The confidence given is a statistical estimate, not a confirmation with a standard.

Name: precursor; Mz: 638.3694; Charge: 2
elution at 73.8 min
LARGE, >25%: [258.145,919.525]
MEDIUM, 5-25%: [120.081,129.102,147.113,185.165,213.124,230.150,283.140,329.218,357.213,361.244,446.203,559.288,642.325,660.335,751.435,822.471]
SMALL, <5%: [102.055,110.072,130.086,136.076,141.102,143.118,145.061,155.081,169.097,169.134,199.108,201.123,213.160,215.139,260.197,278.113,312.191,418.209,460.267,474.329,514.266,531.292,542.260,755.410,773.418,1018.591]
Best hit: SGLVPANYITLK (prob. 0.99)
Mods: none
Elemental formula: C59H98N14O17
Calculated monoisotopic mass: 1274.7234 Da
Share of listed intensity explained: 84%
Bonds covered: 9 of 11
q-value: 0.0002
Precursor neutral mass: 1274.724 Da
Residues whose order the peaks leave open: S1-G2, N7-Y8
Peak annotations:
129.102  y1-H2O+
130.086  y1-NH3+
136.076  imm Y
141.102  int. PA-CO
145.061  b2+
147.113  y1+
169.097  int. PA
185.165  int. LV-CO
213.160  int. LV
215.139  int. IT
230.150  a3+
258.145  b3+
260.197  y2+
278.113  int. NY
283.140  int. PAN
329.218  a4+
357.213  b4+
361.244  y3+
446.203  int. PANY
460.267  y8++
474.329  y4+
559.288  int. PANYI
660.335  int. PANYIT
751.435  y6+
822.471  y7+
919.525  y8+
1018.591  y9+

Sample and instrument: The protease used was trypsin. The instrument was Q Exactive.